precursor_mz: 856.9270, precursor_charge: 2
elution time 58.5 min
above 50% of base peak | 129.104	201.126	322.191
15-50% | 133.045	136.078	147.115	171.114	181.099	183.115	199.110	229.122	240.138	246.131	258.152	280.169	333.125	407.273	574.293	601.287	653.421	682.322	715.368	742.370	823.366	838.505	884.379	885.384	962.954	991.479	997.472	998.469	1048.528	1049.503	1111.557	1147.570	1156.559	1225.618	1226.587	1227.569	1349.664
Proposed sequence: VTYSDVGGC(cam)KEQIEK (fairly high, 85%)
Molecular formula: C72H117N19O27S
Theoretical neutral mass: 1711.8087 Da
Precursor mass error: +17.9 ppm
Matched intensity: 33%
Backbone bonds with an ion: 6 of 14
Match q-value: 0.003
Protein: 26S proteasome regulatory subunit 7 (PSMC2, P35998)
Protein positions: 172-186
Order not fixed by the main ion series: V1-T2, S4-D5, G8-E14
Fragment matches: 147.115 (y1) | 991.479 (y8) | 1048.528 (y9) | 1147.570 (y10) | 574.293 (y10^2) | 1349.664 (y12) | 201.126 (b2) | 129.104 (y1-H2O) | 183.115 (b2-H2O) | 133.045 (imm. C(cam)) | 136.078 (imm. Y)

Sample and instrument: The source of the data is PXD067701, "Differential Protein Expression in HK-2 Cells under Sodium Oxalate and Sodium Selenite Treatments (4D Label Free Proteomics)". Biological source: Homo sapiens. The sample: strain: HK-2; material: cells. Proteins were cut into peptides with trypsin. Spectra were acquired by HCD fragmentation; the instrument was Q Exactive.